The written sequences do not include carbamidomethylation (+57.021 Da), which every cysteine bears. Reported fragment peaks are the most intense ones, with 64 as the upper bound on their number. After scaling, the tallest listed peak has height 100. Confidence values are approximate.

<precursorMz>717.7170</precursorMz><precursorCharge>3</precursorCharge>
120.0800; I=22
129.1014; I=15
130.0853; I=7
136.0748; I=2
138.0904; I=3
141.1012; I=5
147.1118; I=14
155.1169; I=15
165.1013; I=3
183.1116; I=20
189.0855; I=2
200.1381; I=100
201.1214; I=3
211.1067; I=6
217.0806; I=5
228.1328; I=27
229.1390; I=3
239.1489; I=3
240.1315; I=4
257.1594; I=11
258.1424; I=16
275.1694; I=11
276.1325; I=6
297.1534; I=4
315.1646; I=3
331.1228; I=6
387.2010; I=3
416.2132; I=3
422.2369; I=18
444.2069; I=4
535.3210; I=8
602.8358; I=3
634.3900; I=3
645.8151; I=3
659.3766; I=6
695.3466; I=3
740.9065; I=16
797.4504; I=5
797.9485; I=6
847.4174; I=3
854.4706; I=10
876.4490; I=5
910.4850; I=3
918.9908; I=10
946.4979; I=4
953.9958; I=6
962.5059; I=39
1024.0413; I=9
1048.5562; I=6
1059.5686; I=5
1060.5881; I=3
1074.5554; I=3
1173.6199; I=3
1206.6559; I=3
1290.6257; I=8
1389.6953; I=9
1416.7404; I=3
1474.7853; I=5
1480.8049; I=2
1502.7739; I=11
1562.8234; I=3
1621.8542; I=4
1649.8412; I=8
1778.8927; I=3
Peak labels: 147.1118 -> y1 +K, 275.1694 -> y2 +Q, 138.0904 -> y2++, 422.2369 -> y3 +F, 535.3210 -> y4 +L, 634.3900 -> y5 +V, 1048.5562 -> y9, 602.8358 -> y10++ +R, 659.3766 -> y11++ +L, 1480.8049 -> y12 +Y, 740.9065 -> y12++, 797.4504 -> y13++ +I, 854.4706 -> y14++ +N, 918.9908 -> y15++ +E, 962.5059 -> y16++ +S, 228.1328 -> b2 +NL, 315.1646 -> b3 +S, 444.2069 -> b4 +E, 129.1014 -> y1-H2O, 130.0853 -> y1-NH3, 257.1594 -> y2-H2O, 258.1424 -> y2-NH3, 910.4850 -> y15-NH3++, 953.9958 -> y16-NH3++, 211.1067 -> b2-NH3, 297.1534 -> b3-H2O, 200.1381 -> a2, 416.2132 -> a4, 183.1116 -> int LS-H2O, 189.0855 -> int TS, 201.1214 -> int LS, 217.0806 -> int SE, 276.1325 -> int FQ, 331.1228 -> int SEN, 120.0800 -> immonium F, 136.0748 -> immonium Y, 229.1390 -> b2 iso1, 797.9485 -> y13++ iso1
Candidate sequences: {"NLSENIYLRPTSEVLFQK": "99%"}
PTMs: none; Chemical formula: C97H155N25O30; Calculated monoisotopic mass: 2150.1372 Da; Precursor mass error: -3.7 ppm; Share of listed intensity explained: 77%; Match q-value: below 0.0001; Neutral mass: 2150.129 Da; Residues the ladder does not order: N1-L2, P10-E13

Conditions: The digesting enzyme was trypsin. Which instrument and fragmentation? Orbitrap Exploris 480 and HCD.